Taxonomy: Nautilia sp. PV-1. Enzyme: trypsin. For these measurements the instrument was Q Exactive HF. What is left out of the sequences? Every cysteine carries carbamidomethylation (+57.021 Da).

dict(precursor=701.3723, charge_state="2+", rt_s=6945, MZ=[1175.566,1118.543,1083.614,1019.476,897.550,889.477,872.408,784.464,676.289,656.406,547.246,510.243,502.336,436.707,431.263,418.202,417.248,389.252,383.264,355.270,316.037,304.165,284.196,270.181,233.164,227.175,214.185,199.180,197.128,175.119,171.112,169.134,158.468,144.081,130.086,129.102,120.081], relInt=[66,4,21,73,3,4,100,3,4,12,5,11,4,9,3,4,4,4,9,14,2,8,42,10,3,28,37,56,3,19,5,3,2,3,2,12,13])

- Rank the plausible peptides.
  IIGVFPVEEQDR [99%]

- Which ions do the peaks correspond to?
  immonium F = 120.08, internal PV-28 = 169.13, internal IG = 171.11, y1 = 175.12, internal PV = 197.13, a2 = 199.18, b2 = 227.18, internal IGV = 270.18, b3 = 284.20, internal GVF = 304.17, a4 = 355.27, b4 = 383.26, internal IGVF = 417.25, y3 = 418.20, y7^2 = 436.71, y8^2 = 510.24, y4 = 547.25, y5 = 676.29, y7 = 872.41, y8 = 1019.48, y9 = 1118.54, y10 = 1175.57

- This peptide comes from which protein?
  Pilin biogenesis (NAMH_1109, B9LA48, Nautilia profundicola), residues 242 to 253.

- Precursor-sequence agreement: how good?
  The calculated value is m/z 701.3723, and the resulting error is 0.0 ppm.